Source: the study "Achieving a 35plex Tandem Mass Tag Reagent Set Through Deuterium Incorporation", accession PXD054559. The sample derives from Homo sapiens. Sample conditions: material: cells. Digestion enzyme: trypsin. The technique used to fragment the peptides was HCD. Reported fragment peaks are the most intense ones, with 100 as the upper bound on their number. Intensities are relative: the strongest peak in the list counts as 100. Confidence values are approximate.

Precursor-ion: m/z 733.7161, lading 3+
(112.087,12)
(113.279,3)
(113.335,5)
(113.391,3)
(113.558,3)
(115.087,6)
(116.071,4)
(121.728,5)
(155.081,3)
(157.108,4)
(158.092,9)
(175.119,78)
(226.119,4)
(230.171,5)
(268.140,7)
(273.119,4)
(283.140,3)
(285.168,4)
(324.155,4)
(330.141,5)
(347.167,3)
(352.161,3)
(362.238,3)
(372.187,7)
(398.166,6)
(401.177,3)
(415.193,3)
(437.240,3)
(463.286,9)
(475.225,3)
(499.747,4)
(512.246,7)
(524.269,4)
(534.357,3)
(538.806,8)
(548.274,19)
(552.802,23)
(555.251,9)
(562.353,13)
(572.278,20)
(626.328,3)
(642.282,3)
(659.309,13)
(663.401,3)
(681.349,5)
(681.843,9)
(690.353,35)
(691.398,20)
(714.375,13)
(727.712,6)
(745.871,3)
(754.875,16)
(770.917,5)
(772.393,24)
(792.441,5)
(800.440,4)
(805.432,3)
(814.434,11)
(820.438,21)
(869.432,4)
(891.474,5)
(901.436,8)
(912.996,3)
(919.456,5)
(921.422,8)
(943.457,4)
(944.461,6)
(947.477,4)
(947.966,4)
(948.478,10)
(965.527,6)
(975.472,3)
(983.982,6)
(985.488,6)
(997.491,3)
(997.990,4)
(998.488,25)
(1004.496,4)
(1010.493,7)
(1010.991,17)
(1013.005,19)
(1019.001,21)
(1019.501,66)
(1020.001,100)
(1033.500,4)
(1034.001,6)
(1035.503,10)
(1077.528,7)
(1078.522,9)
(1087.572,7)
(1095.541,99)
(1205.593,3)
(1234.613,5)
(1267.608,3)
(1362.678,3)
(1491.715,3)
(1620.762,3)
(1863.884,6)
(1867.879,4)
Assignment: [TMTpro]-GTVEEQRPPELSPGAGDR (99%)
PTMs: a TMTpro tag on the N-terminus; Intensity explained: 63%; Bond coverage: 16 of 17; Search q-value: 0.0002; Protein: Leucine-rich repeat and calponin homology domain-containing protein 4 (LRCH4, O75427); Residues: 369-386; Taxon: Homo sapiens; Neutral mass: 2198.126 Da; Residues whose order the peaks leave open: G16-D17
Annotation:
* 112.087 = immonium R-NH3
* 155.081 = internal-PG
* 157.108 = y_1-H2O
* 158.092 = y_1-NH3
* 175.119 = y_1
* 226.119 = internal-PGA
* 273.119 = y_2-NH3
* 283.140 = internal-PGAG
* 285.168 = internal-QR
* 324.155 = internal-PPE
* 330.141 = y_3-NH3
* 347.167 = y_3
* 362.238 = b_1
* 398.166 = internal-PGAGD
* 401.177 = y_4-NH3
* 437.240 = internal-PPEL
* 463.286 = b_2
* 475.225 = y_5
* 499.747 = y_10 2+
* 524.269 = internal-PPELS
* 534.357 = a_3
* 548.274 = y_11 2+
* 552.802 = b_7 2+
* 555.251 = y_6-NH3
* 562.353 = b_3
* 572.278 = y_6
* 626.328 = y_12 2+
* 642.282 = y_7-NH3
* 659.309 = y_7
* 663.401 = a_4
* 681.349 = y_13-H2O 2+
* 681.843 = y_13-NH3 2+
* 690.353 = y_13 2+
* 691.398 = b_4
* 714.375 = b_10 2+
* 727.712 = precursor-H2O 3+
* 745.871 = y_14-H2O 2+
* 754.875 = y_14 2+
* 770.917 = b_11 2+
* 772.393 = y_8
* 792.441 = a_5
* 805.432 = b_12-H2O 2+
* 814.434 = b_12 2+
* 820.438 = b_5
* 891.474 = b_14 2+
* 901.436 = y_9
* 919.456 = y_17 2+
* 998.488 = y_10
* 1004.496 = b_17-NH3 2+
* 1013.005 = b_17 2+
* 1077.528 = y_11-H2O
* 1078.522 = y_11-NH3
* 1087.572 = b_7-NH3
* 1095.541 = y_11
* 1234.613 = y_12-NH3
* 1362.678 = y_13-NH3
* 1491.715 = y_14-NH3
* 1620.762 = y_15-NH3